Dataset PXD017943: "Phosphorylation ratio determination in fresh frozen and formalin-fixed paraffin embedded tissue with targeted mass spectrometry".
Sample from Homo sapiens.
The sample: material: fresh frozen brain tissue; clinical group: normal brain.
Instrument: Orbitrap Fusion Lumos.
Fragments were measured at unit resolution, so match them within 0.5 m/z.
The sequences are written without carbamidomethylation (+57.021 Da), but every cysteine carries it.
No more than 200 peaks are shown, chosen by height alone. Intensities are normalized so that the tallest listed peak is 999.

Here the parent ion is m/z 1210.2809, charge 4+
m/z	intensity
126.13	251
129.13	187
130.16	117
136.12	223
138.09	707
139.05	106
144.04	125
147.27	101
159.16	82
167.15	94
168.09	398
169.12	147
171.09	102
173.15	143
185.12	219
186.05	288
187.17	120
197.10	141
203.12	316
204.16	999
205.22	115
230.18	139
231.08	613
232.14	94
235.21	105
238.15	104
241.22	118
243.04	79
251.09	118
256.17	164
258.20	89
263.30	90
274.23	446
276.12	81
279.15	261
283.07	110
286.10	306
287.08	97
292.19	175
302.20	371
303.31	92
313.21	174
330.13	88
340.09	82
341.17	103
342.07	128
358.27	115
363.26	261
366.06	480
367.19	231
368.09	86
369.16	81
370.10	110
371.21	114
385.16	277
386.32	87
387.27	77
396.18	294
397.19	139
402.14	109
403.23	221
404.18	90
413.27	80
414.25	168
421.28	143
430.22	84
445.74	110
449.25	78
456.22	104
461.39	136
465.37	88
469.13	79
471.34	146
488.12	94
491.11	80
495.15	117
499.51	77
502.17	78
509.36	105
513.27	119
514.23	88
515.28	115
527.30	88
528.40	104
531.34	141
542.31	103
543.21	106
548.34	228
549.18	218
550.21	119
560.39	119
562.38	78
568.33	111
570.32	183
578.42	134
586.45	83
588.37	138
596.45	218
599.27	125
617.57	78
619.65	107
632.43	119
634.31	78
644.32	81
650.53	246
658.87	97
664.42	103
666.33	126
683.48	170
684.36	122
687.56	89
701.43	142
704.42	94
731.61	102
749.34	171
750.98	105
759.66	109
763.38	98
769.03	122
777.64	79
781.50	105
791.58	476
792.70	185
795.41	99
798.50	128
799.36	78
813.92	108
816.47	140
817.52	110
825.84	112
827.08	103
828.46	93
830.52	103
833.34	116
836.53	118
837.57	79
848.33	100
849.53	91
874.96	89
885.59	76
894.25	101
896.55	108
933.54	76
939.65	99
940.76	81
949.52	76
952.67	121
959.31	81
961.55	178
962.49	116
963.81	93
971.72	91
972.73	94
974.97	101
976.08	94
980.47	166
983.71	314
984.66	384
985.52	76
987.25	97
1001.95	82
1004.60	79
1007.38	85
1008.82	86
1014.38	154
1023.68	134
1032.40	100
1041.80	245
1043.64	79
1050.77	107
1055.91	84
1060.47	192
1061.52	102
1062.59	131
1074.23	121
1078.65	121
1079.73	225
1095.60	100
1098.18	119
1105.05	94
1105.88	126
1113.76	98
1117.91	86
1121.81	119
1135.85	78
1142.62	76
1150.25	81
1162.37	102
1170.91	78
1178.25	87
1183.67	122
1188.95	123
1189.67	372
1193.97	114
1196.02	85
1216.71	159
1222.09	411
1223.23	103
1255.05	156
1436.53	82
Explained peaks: none
Candidate: unassigned
Measured neutral mass: 4837.094 Da